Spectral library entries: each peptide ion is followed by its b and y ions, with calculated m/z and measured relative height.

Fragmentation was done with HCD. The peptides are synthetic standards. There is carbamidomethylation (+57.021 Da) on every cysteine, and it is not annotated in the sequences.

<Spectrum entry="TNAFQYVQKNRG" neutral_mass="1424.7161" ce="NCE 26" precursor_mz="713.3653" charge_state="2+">
<MZ>216.098 232.140 287.135 346.183 434.203 474.278 496.767 562.262 570.301 602.337 605.820 662.841 675.849 701.405 725.325 824.394 864.469 992.527 1139.596 1210.633</MZ>
<y>52 5 75 23 16 31 12 15 44 61 71 23 11 63 11 10 100 100 43 34</y>
<ann>"b2" "y2" "b3" "y3" "b4" "y4" "y8²⁺" "b5" "y9²⁺" "y5" "y10²⁺" "y11²⁺" "b11²⁺" "y6" "b6" "b7" "y7" "y8" "y9" "y10"</ann>
</Spectrum>

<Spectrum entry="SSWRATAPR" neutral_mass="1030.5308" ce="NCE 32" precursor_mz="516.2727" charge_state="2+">
<MZ>175.071 175.119 272.172 336.201 343.209 361.151 429.241 444.257 472.757 515.294 517.252 588.289 689.337 760.374 857.426</MZ>
<y>18 49 24 7 20 3 18 35 5 100 23 3 15 84 18</y>
<ann>"b2" "y1" "y2" "y6²⁺" "y3" "b3" "y7²⁺" "y4" "y8²⁺" "y5" "b4" "b5" "b6" "b7" "b8"</ann>
</Spectrum>

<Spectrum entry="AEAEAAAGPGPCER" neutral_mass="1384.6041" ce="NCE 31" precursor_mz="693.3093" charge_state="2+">
<MZ>175.119 201.087 272.124 304.162 386.674 401.167 422.193 457.711 472.204 493.230 543.241 561.245 593.269 614.278 618.266 671.299 715.319 772.341 843.378 914.415 985.452 1114.495 1185.532</MZ>
<y>7 61 62 3 4 17 2 1 16 1 19 8 1 6 6 4 63 100 64 43 29 8 7</y>
<ann>"y1" "b2" "b3" "y2" "y7²⁺" "b4" "y8²⁺" "y9²⁺" "b5" "y10²⁺" "b6" "y4" "y12²⁺" "b7" "y5" "b8" "y6" "y7" "y8" "y9" "y10" "y11" "y12"</ann>
</Spectrum>

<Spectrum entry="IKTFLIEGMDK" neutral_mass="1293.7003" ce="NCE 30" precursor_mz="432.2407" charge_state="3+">
<MZ>147.113 242.186 262.140 302.197 343.234 393.180 450.202 490.302 579.244 591.315 603.386 692.328 716.471 805.412 952.481 1053.529</MZ>
<y>26 8 56 2 3 13 74 24 100 5 41 29 5 4 3 2</y>
<ann>"y1" "b2" "y2" "b5²⁺" "b3" "y3" "y4" "b4" "y5" "y10²⁺" "b5" "y6" "b6" "y7" "y8" "y9"</ann>
</Spectrum>

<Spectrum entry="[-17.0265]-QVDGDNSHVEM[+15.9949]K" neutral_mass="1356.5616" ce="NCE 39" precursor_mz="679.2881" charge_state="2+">
<MZ>147.113 211.108 294.148 326.135 373.679 383.156 423.191 430.700 488.214 498.183 516.724 522.259 574.238 612.226 659.318 699.258 746.350 836.317 860.393 935.385 975.420 1032.442 1064.428 1147.468</MZ>
<y>78 90 100 53 7 22 35 13 6 17 17 41 9 7 24 27 17 52 10 19 4 5 20 8</y>
<ann>"y1" "b2" "y2" "b3" "y6²⁺" "b4" "y3" "y7²⁺" "y8²⁺" "b5" "y9²⁺" "y4" "y10²⁺" "b6" "y5" "b7" "y6" "b8" "y7" "b9" "y8" "y9" "b10" "y10"</ann>
</Spectrum>

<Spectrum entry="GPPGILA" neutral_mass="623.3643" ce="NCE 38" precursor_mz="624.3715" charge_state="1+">
<MZ>155.081 252.134 309.156 422.240 470.297 535.324 567.350</MZ>
<y>63 15 62 100 13 45 16</y>
<ann>"b2" "b3" "b4" "b5" "y5" "b6" "y6"</ann>
</Spectrum>

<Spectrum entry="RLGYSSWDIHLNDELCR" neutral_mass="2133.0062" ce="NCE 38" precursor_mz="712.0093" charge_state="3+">
<MZ>175.119 327.214 335.150 448.234 490.277 528.748 577.276 585.290 608.299 664.341 692.303 779.376 806.346 850.421 919.430 965.448 1056.489 1078.532 1169.573 1284.600</MZ>
<y>14 1 3 9 3 9 22 2 4 11 7 2 32 4 39 100 9 15 1 1</y>
<ann>"y1" "b3" "y2" "y3" "b4" "y8²⁺" "y4" "y9²⁺" "b10²⁺" "b6" "y5" "b13²⁺" "y6" "b7" "y7" "b8" "y8" "b9" "y9" "y10"</ann>
</Spectrum>

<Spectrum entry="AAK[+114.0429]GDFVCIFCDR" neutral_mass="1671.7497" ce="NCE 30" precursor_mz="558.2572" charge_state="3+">
<MZ>143.081 175.119 290.146 299.126 355.668 385.219 402.206 435.683 442.241 450.177 482.221 485.218 557.268 597.245 704.336 710.329 765.845 803.405 870.360 963.435 969.428 1076.519 1288.545</MZ>
<y>3 11 4 8 2 7 3 9 1 28 2 1 7 100 43 60 3 26 73 12 2 3 1</y>
<ann>"b2" "y1" "y2" "y4²⁺" "y5²⁺" "b3" "b7²⁺" "y6²⁺" "b4" "y3" "b8²⁺" "y7²⁺" "b5" "y4" "b6" "y5" "y11²⁺" "b7" "y6" "b8" "y7" "b9" "y10"</ann>
</Spectrum>

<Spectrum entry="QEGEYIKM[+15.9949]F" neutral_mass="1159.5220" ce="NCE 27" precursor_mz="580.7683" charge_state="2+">
<MZ>166.086 258.108 313.122 315.130 359.186 441.217 444.173 452.218 498.229 554.301 607.236 717.364 720.320 846.407 848.415 903.428 1032.471</MZ>
<y>32 31 60 6 4 100 7 3 12 42 5 60 10 4 8 64 11</y>
<ann>"y1" "b2" "y2" "b3" "y5²⁺" "y3" "b4" "y7²⁺" "b8²⁺" "y4" "b5" "y5" "b6" "y6" "b7" "y7" "y8"</ann>
</Spectrum>

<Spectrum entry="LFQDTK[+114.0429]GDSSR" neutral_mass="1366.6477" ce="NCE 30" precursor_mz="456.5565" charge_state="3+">
<MZ>175.119 261.160 262.151 349.183 382.188 389.218 432.712 464.210 490.226 504.245 521.231 554.255 605.293 627.789 763.369 864.417 979.444</MZ>
<y>5 14 5 31 12 4 12 14 4 2 100 7 3 17 9 13 22</y>
<ann>"y1" "b2" "y2" "y3" "y6²⁺" "b3" "y7²⁺" "y4" "y8²⁺" "b4" "y5" "y9²⁺" "b5" "y10²⁺" "y6" "y7" "y8"</ann>
</Spectrum>

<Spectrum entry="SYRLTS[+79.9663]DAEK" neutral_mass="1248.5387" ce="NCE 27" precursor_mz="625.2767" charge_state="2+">
<MZ>147.113 251.103 276.155 347.193 407.204 462.219 520.288 621.336 629.218 730.266 843.350 903.361 974.398 1103.441</MZ>
<y>100 4 34 100 23 33 18 22 9 4 8 26 19 46</y>
<ann>"y1" "b2" "y2" "y3" "b3" "y4" "b4" "b5" "y5" "y6" "y7" "b7" "b8" "b9"</ann>
</Spectrum>

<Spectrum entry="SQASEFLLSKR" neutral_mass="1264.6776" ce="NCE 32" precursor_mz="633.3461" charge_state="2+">
<MZ>175.119 216.098 287.135 303.214 374.167 382.245 390.246 446.766 490.282 503.210 503.330 525.801 589.830 616.414 650.278 763.482 876.446 892.525 979.557 1050.594</MZ>
<y>23 100 30 6 5 2 23 2 8 2 26 17 4 27 2 37 1 25 53 85</y>
<ann>"y1" "b2" "b3" "y2" "b4" "y6²⁺" "y3" "y7²⁺" "y8²⁺" "b5" "y4" "y9²⁺" "y10²⁺" "y5" "b6" "y6" "b8" "y7" "y8" "y9"</ann>
</Spectrum>

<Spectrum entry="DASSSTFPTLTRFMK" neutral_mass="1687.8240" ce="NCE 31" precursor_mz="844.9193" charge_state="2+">
<MZ>147.113 187.071 274.103 278.153 361.135 425.222 497.281 549.215 570.815 581.323 621.339 664.855 682.370 696.284 708.371 751.887 787.406 795.455 896.502 993.555 1140.623 1241.671 1264.617 1328.703 1411.685 1415.735 1502.767 1542.726</MZ>
<y>6 8 7 2 4 2 7 3 5 3 1 5 7 1 6 12 8 4 5 100 25 13 1 7 1 5 2 1</y>
<ann>"y1" "b2" "b3" "y2" "b4" "y3" "y8²⁺" "b6" "y9²⁺" "y4" "y10²⁺" "y11²⁺" "y5" "b7" "y12²⁺" "y13²⁺" "y14²⁺" "y6" "y7" "y8" "y9" "y10" "b12" "y11" "b13" "y12" "y13" "b14"</ann>
</Spectrum>

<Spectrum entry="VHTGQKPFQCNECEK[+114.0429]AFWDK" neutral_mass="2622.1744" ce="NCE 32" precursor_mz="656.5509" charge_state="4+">
<MZ>147.113 237.135 262.140 338.182 395.194 448.219 512.272 523.262 595.287 599.271 649.309 651.357 666.325 713.830 793.846 796.356 858.367 908.462 986.919 1037.505 1197.536</MZ>
<y>31 100 45 8 9 38 6 8 50 7 9 6 67 12 9 10 17 24 14 16 7</y>
<ann>"y1" "b2" "y2" "b3" "b10³⁺" "y3" "b9²⁺" "b5" "y4" "y8²⁺" "b11²⁺" "b6" "y5" "b12²⁺" "b13²⁺" "y18³⁺" "b14²⁺" "y6" "y14²⁺" "y7" "y8"</ann>
</Spectrum>